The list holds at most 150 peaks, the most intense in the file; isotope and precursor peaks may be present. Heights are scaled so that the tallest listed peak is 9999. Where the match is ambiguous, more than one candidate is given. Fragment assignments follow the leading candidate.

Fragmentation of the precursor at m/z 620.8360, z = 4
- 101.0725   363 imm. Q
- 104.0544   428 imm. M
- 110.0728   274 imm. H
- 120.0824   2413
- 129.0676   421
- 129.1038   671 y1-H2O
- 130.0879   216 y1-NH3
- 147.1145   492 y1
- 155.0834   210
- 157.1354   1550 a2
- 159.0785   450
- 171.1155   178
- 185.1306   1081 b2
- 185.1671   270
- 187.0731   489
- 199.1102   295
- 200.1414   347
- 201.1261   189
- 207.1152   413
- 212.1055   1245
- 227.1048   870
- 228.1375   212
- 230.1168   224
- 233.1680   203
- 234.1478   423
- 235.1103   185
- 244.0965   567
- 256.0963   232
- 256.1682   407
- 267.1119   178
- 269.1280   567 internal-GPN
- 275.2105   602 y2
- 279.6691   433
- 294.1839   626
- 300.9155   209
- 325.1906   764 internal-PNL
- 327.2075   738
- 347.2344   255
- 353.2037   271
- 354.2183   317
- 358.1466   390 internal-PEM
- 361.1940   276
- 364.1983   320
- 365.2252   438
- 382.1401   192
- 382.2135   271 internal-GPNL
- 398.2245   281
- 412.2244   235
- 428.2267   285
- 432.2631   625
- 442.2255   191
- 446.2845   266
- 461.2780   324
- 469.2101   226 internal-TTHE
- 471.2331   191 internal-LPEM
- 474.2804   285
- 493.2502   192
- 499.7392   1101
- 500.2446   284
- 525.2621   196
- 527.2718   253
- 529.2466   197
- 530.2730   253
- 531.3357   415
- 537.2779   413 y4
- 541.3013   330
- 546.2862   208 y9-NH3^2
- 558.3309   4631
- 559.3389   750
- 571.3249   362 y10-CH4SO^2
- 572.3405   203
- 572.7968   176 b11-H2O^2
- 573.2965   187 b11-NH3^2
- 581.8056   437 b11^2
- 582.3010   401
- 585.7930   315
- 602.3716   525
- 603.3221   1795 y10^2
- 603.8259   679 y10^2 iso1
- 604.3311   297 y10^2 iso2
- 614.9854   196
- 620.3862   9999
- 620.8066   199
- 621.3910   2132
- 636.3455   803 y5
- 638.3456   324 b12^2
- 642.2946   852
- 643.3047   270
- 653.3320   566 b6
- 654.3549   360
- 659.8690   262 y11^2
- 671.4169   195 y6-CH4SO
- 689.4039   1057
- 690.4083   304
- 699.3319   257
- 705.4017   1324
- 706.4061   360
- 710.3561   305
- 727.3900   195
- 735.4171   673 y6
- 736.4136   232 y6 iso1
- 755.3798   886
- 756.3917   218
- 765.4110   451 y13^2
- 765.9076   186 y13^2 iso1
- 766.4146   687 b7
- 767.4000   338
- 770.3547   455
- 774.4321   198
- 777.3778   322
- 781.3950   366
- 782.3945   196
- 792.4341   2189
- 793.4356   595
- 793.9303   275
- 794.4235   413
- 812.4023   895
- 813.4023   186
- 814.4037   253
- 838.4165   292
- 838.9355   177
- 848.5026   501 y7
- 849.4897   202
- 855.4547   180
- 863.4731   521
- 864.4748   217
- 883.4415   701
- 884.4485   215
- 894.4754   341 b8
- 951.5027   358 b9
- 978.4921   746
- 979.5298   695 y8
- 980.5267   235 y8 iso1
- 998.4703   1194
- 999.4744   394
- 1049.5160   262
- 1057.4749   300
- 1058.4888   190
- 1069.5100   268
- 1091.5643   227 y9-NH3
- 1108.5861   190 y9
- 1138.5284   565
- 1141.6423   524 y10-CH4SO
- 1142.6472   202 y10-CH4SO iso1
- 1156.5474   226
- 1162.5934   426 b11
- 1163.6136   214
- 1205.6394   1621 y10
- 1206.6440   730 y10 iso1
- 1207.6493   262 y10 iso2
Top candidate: IATTHEIQGPNLPEMLVVM(+15.99)DKK
Match confidence: 0.99
Alternatives: none
Mods: oxidation on M19; Molecular formula: C108H182N28O34S2; Calculated monoisotopic mass: 2479.2815 Da; Intensity explained: 28%; Backbone bonds with an ion: 15 of 21; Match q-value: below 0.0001; Measured neutral mass: 2479.315 Da
Likely interfering peptide: LFHEDIGADASFPNLSK, 3+, precursor 620.98. Ions: y2 234.1478, y3 347.2344, b3 398.2245, y4 461.2780, y5 558.3309, b5 642.2946, y6 705.4017, b6 755.3798, y7 792.4341, b7 812.4023, y8 863.4731, b8 883.4415, b9 998.4703, b10 1069.5100, b11 1156.5474

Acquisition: The sample: material: bacterial cells; medium: meat simulation medium; time: exponential growth phase. Digested with trypsin. The instrument in this experiment was Q Exactive HF-X; ions were fragmented by HCD.